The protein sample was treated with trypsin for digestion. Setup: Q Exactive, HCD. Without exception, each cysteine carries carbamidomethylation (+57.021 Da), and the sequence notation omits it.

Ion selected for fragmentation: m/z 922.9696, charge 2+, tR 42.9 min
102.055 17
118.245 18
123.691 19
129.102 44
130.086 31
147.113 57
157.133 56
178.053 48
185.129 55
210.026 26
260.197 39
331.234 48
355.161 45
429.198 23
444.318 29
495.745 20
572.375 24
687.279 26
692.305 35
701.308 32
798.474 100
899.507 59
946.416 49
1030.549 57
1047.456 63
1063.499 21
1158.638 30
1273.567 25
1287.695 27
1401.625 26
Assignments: y7 798.474; b9 1047.456; y8 899.507; y9 1030.549; y1 147.113; a2 157.133; b2 185.129; b8 946.416; y3 331.234; int PEQ 355.161; y1-H2O 129.102; y2 260.197; b12-H2O^2 692.305; b12^2 701.308; y1-NH3 130.086; y10 1158.638; y4 444.318; y11 1287.695; b6 687.279; b12 1401.625; b11 1273.567; y5 572.375; b4 429.198; immonium E 102.055
Possible identities:
  ALEDEEKMTPEQLAIK: high
Modifications: none | Calculated mass: 1843.9237 Da | Error: +0.5 ppm | Intensity explained: 87% | Bond coverage: 12 of 15 | Order not shown by the fragments: A1-L2, E3-D4, P10-E11